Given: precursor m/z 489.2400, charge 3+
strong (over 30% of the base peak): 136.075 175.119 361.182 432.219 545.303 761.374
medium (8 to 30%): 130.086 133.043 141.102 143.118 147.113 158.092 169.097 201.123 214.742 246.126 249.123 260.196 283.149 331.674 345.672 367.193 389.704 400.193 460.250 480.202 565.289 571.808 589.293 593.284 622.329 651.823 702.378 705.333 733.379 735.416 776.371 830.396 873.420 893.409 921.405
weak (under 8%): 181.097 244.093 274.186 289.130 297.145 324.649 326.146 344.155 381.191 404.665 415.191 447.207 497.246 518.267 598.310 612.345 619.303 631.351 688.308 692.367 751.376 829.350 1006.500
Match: YC[Carbamidomethyl]RIPAC[Carbamidomethyl]IAGER (0.99)
Modified residues: carbamidomethylation on C2 and carbamidomethylation on C7
Bond coverage: 10 of 11
Neutral mass: 1464.698 Da
Fragment matches:
175.119,y1
361.182,y3
181.097,y3^2
432.219,y4
545.303,y5
705.333,y6
776.371,y7
873.420,y8
571.808,y10^2
651.823,y11^2
480.202,b3
593.284,b4
297.145,b4^2
345.672,b5^2
761.374,b6
381.191,b6^2
921.405,b7
158.092,y1-NH3
344.155,y3-NH3
415.191,y4-NH3
688.308,y6-NH3
565.289,a4
733.379,a6
893.409,a7
141.102,int PA-CO
169.097,int PA
133.043,immonium C(cam)
136.075,immonium Y

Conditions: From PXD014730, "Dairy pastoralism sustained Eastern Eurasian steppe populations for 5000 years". Conditions of this sample: organism: Homo sapiens (ancient); material: dental calculus; extract: demineralized, SP3 protein extraction. Digestion: trypsin. Source instrument: Q Exactive.